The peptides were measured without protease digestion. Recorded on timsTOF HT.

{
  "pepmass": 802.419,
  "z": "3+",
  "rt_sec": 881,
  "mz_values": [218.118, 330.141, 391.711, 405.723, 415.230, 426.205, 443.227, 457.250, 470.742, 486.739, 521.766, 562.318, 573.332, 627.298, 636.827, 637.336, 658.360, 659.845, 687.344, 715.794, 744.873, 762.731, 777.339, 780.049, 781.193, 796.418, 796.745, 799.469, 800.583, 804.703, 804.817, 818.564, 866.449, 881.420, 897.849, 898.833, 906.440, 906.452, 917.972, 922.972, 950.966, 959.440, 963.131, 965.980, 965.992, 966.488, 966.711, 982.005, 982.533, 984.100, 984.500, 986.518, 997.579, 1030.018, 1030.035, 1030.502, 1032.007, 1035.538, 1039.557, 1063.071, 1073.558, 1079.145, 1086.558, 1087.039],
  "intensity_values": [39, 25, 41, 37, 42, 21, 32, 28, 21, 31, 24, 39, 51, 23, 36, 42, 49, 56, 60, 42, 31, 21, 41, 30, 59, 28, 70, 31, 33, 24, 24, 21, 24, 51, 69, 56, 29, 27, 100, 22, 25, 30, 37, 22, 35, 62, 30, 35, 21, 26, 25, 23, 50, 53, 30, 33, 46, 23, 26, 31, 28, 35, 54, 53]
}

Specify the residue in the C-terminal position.
Serine, written S.

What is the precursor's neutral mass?
2404.235 Da, where the mass equals 3 times (m/z − 1.00728).

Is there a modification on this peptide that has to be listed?
Modifications to report: none.

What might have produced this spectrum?
SGGQLKSGGPAFGQVKSQESQIKS
Assignment confidence: very high

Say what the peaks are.
330.141 b4; 415.230 a5; 426.205 b5-NH3; 443.227 b5; 470.742 b11^2; 562.318 y5; 636.827 b14^2; 658.360 b7; 659.845 y12^2; 796.418 prec-H2O^3; 796.745 prec-NH3^3; 906.452 y8; 917.972 y18^2; 965.980 b20^2; 982.005 y19^2; 1030.018 b21^2; 1030.035 y20-NH3^2; 1086.558 b22^2